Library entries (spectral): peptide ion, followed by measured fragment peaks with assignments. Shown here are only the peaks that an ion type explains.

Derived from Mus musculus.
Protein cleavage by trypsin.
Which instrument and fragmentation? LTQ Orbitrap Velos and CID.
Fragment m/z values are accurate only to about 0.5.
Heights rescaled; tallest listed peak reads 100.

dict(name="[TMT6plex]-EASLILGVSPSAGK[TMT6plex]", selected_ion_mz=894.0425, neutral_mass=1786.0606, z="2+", peak_list={775.4: (100, "y6"), 743.4: (86, "b5"), 931.5: (77, "y8"), 857.5: (76, "y7-NH3"), 856.5: (73, "b6"), 688.4: (63, "y5"), 1012.6: (58, "b8"), 1044.6: (51, "y9"), 630.4: (50, "b4"), 914.5: (49, "y8-NH3"), 913.5: (37, "b7"), 1099.7: (27, "b9"), 631.4: (26, "b4 iso1"), 874.6: (26, "y7"), 1157.7: (26, "y10"), 517.3: (20, "b3"), 433.4: (12, "y2"), 612.3: (10, "b4-H2O"), 430.3: (9, "b2"), 984.6: (9, "a8"), 359.2: (9, "b1"), 915.6: (9, "y8-NH3 iso1"), 602.4: (8, "a4"), 504.4: (8, "y3"), 376.2: (8, "y1"), 1081.6: (8, "b9-H2O"), 591.3: (8, "y4"), 499.3: (7, "b3-H2O"), 715.5: (6, "a5"), 1082.7: (5, "b9-H2O iso1"), 828.5: (5, "a6"), 858.6: (5, "y7-NH3 iso1"), 1357.8: (4, "y12")})
Confidence: secure

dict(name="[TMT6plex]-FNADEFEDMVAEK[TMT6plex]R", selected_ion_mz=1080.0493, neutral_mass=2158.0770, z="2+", peak_list={962.6: (100, "y6"), 1197.4: (94, "b8"), 677.4: (61, "y9++ or b4"), 1482.6: (52, "y10"), 532.4: (32, "y2"), 1198.4: (28, "b8 iso1"), 963.5: (28, "y6 iso1"), 1627.6: (26, "b12"), 806.4: (25, "b5"), 1353.6: (20, "y9"), 1071.2: (19, "precursor-H2O++"), 1483.6: (14, "y10 iso1"), 1464.7: (14, "y10-H2O"), 742.0: (14, "y10++"), 1427.6: (13, "b10"), 992.9: (12, "b13++"), 1328.5: (11, "b9"), 1597.7: (10, "y11"), 953.4: (10, "b6"), 1782.8: (10, "y13"), 491.3: (10, "b2"), 1628.6: (9, "b12 iso1"), 1180.5: (9, "b8-NH3"), 1206.6: (8, "y8"), 1498.6: (8, "b11"), 1354.6: (6, "y9 iso1"), 1668.6: (6, "y12"), 562.3: (6, "b3"), 1060.5: (6, "y7-NH3"), 377.3: (6, "b1"), 807.4: (5, "b5 iso1"), 533.4: (5, "y2 iso1"), 831.5: (5, "y5"), 661.4: (5, "y3"), 892.0: (4, "y13++"), 1428.6: (4, "b10 iso1"), 1054.4: (4, "a7"), 1329.5: (4, "b9 iso1"), 1179.4: (4, "b8-H2O"), 778.4: (4, "a5"), 1783.8: (4, "y13 iso1"), 1207.6: (3, "y8 iso1"), 660.4: (3, "b4-NH3"), 1599.6: (3, "a12"), 925.5: (3, "a6"), 1082.5: (3, "b7"), 954.5: (3, "b6 iso1"), 835.0: (3, "y12++"), 1609.6: (3, "b12-H2O"), 1598.7: (3, "y11 iso1"), 1765.7: (2, "y13-NH3"), 492.3: (2, "b2 iso1"), 1399.5: (2, "a10")})
Confidence: secure

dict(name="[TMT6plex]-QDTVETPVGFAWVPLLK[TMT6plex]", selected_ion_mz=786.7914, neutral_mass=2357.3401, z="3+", peak_list={699.5: (100, "y4"), 830.4: (61, "b13++"), 700.5: (58, "y4 iso1"), 687.8: (35, "b11++"), 652.5: (27, "b10++"), 992.3: (22, "b16++ or y16-H2O++"), 984.6: (17, "y6"), 376.2: (16, "y1"), 903.4: (10, "b6"), 350.4: (10, "y4++"), 802.4: (9, "b5"), 798.6: (8, "y5"), 985.6: (8, "y6 iso1"), 904.5: (7, "b6 iso1"), 885.5: (6, "b6-H2O"), 1099.6: (6, "b8"), 489.4: (6, "y2"), 1303.6: (6, "b10"), 1304.6: (5, "b10 iso1"), 1100.7: (5, "b8 iso1"), 602.5: (4, "y3")})
Confidence: secure

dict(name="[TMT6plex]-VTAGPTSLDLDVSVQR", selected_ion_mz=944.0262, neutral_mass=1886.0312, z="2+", peak_list={588.3: (100, "y5"), 816.4: (91, "y7"), 1299.7: (59, "b11"), 1071.5: (58, "b9"), 817.5: (58, "y7 iso1"), 1558.7: (37, "y15"), 1386.6: (28, "y13"), 501.3: (27, "b3"), 558.3: (25, "b4"), 430.3: (23, "b2"), 1329.6: (20, "y12"), 703.4: (17, "y6"), 329.2: (16, "b1"), 1399.7: (14, "b12 iso1"), 1398.8: (13, "b12"), 1457.7: (13, "y14"), 489.3: (12, "y4"), 502.3: (12, "b3 iso1"), 843.6: (11, "b7"), 728.4: (9, "a6"), 412.3: (8, "b2-H2O")})
Confidence: secure

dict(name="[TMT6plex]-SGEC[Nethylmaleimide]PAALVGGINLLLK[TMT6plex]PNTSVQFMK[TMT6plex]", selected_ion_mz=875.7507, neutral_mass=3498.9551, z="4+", peak_list={819.1: (100, "b14++"), 1110.9: (50, "b17++"), 1280.6: (45, "y9"), 376.2: (21, "y1"), 1046.5: (19, "y14++"), 782.3: (17, "y4"), 489.3: (12, "y2-H2O"), 970.5: (9, "b7"), 654.3: (8, "y3"), 507.4: (8, "y2"), 828.4: (8, "b5")})
Confidence: secure